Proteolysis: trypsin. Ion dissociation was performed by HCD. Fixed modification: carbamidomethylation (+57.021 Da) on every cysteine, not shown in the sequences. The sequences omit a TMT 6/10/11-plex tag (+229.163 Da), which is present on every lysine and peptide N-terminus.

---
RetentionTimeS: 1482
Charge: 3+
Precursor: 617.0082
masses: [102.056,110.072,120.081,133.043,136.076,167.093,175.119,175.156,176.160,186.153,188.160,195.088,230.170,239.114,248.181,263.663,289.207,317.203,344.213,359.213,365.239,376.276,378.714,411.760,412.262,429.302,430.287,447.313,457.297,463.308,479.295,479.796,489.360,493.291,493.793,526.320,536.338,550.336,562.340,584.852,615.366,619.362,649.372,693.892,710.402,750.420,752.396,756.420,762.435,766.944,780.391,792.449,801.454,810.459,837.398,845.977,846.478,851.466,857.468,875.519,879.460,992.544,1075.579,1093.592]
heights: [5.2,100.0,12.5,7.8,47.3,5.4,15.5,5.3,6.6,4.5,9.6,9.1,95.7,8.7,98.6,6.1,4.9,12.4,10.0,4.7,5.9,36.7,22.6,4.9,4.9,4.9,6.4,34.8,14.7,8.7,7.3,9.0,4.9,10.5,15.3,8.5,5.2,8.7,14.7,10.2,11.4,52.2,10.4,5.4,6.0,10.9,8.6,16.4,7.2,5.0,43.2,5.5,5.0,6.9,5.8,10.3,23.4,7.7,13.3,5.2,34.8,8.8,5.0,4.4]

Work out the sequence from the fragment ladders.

Charge 3+ and m/z 617.0082 put the neutral mass of the precursor at 1848.003 Da.

y-ion series, C-terminus onward, starting at 19.018 (water plus a proton):
y1 376.276: +357.258 = K(+229.16)
y2 447.313: +71.037 = A
y3 562.340: +115.027 = D
y4 619.362: +57.022 = G
y5 756.420: +137.058 = H
y6 857.468: +101.048 = T
The gap from the last y ion to the whole peptide (MH+) is 991.54, which corresponds to unidentified residues

The b series is read from the N-terminus and starts from a proton (1.007):
b1 344.213: +343.206 = N with the terminal +229.16
b2 457.297: +113.084 = L/I
b4 780.391: +323.094 = perhaps C(+57.02) + Y (order unknown)
b5 879.460: +99.069 = V
b6 992.544: +113.084 = L/I
b7 1093.592: +101.048 = T

That gives NL[323.094]VLTHGDAK; these steps do not settle the rest. Leu and Ile weigh the same, so both are written L.

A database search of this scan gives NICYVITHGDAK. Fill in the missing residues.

The gap of 323.094 is C(+57.02)Y, calculated 323.094.
Total: 1847.997 Da calculated, 1848.003 Da from the precursor.

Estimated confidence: confident
Fragment assignments: imm(H) (110.072), cleaved tag (230.170), y(4) (619.362), imm(Y) (136.076), b(4) (780.391), y(1) (376.276), y(2) (447.313), b(5) (879.460), y(5)^2+ (378.714), y(5) (756.420), b(2) (457.297), y(3) (562.340), y(6) (857.468), b(1) (344.213), int HG (195.088), b(6) (992.544), int TH (239.114), a(4) (752.396), imm(C(cam)) (133.043), a(5) (851.466), y(2)-17 (430.287), int HG-28 (167.093), b(7)-18 (1075.579), a(2) (429.302), b(7) (1093.592)